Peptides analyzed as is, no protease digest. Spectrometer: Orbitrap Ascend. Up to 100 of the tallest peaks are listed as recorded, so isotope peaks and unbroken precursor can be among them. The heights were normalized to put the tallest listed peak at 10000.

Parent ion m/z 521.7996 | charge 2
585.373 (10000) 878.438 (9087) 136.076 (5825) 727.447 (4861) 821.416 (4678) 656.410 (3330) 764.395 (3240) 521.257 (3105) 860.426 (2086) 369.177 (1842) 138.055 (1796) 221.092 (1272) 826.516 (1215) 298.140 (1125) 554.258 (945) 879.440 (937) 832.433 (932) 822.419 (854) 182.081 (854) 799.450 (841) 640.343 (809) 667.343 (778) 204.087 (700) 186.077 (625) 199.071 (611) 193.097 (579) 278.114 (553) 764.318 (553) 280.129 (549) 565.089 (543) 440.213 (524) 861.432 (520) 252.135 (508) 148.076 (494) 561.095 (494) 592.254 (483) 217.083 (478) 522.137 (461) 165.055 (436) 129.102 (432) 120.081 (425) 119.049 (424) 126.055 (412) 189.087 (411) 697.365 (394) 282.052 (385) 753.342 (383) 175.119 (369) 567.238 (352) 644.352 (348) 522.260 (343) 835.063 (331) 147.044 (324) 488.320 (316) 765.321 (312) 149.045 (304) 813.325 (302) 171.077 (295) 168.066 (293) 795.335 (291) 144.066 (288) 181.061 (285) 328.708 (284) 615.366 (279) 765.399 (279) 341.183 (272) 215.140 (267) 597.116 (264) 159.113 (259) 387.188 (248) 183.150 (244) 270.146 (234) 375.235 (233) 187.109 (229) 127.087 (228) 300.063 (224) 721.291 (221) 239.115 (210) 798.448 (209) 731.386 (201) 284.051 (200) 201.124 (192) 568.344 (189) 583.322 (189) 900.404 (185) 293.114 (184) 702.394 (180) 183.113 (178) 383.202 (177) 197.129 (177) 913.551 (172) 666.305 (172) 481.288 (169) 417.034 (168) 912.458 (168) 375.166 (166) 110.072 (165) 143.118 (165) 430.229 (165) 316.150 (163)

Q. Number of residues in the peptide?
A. It has 10 residues.

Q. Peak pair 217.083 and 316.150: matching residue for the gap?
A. A gap of 99.067 fits valine (V), residue mass 99.068.

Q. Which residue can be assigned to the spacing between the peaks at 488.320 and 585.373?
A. The distance between the peaks is 97.053, which fits the residue mass of proline (P), 97.053.

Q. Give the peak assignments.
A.
175.119 → y1+
375.235 → y3+
488.320 → y4+
585.373 → y5+
656.410 → y6+
328.708 → y6++
727.447 → y7+
826.516 → y8+
913.551 → y9+
217.083 → b2+
316.150 → b3+
387.188 → b4+
568.344 → y5-NH3+
199.071 → b2-H2O+
298.140 → b3-H2O+
369.177 → b4-H2O+
440.213 → b5-H2O+
189.087 → a2+

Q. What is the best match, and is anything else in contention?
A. ESVAAPITVR
How sure: 0.99

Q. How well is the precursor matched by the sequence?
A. Calculated m/z 521.7982 implies an error of +2.7 ppm.

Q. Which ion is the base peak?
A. Identity of m/z 585.373: y5+ - the last 5 residues (PITVR), charge 1+.